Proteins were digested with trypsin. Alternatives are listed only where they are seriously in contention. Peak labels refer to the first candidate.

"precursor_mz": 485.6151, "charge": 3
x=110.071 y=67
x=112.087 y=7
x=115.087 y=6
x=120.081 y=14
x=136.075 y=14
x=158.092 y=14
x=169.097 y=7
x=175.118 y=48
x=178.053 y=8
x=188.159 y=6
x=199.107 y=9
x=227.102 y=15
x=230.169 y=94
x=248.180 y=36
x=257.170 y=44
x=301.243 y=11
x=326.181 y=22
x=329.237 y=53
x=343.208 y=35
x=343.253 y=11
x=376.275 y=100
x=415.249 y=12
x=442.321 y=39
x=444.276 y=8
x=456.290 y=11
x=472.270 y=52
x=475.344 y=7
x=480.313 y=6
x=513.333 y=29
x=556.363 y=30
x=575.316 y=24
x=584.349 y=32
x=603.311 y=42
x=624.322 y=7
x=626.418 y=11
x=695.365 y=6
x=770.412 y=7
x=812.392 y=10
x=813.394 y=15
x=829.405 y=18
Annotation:
* 112.087 = imm(R-NH3)
* 158.092 = y1-NH3
* 175.118 = y1
* 230.169 = whole tag
* 301.243 = a1
* 326.181 = y3-NH3
* 329.237 = b1
* 343.208 = y3
* 442.321 = b2
* 456.290 = y4
* 556.363 = b3
* 584.349 = y6
* 770.412 = y8
Best hit: [TMT6plex]-VINQGEGAIPAR isolated at M+1
P(correct): 85%
Lower-ranked matches: none of these (prob. 15%)
Elemental formula: C60[13C]4H109N18[15N]O19
Share of listed intensity explained: 41%
Bond coverage: 8 of 11
Residues whose order the peaks leave open: G5-E6, G7-A8, P10-A11
Likely co-fragmented peptide: [TMT6plex]-ANGMPELHK[TMT6plex], charge 3, m/z 485.61; its peaks: y1 376.275, b2 415.249, b3 472.270, y2 513.333, b4 603.311, y3 626.418, b6 829.405